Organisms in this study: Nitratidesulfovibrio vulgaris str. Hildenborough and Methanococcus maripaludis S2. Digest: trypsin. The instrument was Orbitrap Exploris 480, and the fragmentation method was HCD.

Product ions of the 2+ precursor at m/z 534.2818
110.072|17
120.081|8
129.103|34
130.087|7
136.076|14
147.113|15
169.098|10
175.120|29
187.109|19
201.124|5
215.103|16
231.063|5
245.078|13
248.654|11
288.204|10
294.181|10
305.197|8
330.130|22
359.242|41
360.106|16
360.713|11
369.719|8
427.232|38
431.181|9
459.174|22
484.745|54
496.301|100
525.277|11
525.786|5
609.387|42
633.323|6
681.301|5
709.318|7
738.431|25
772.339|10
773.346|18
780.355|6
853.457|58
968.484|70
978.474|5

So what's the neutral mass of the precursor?
1066.549 Da, found by subtracting 1.00728 from the m/z and multiplying the difference by 2.

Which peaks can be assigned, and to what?
175.12: y1+ +R; 288.20: y2+ +I; 359.24: y3+ +A; 496.30: y4+ +H; 248.65: y4++; 609.39: y5+ +I; 305.20: y5++; 738.43: y6+ +E; 369.72: y6++; 853.46: y7+ +D; 427.23: y7++; 968.48: y8+ +D; 484.75: y8++; 215.10: b2+ +VD; 330.13: b3+ +D; 459.17: b4+ +E; 709.32: b6+ +IH; 780.36: b7+ +A; 360.71: y6-H2O++; 187.11: a2+; 431.18: a4+; 525.28: prec-H2O++; 231.06: internal DD; 245.08: internal DE; 360.11: internal DDE; 110.07: imm H

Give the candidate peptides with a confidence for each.
VDDEIHAIR, secure, 99%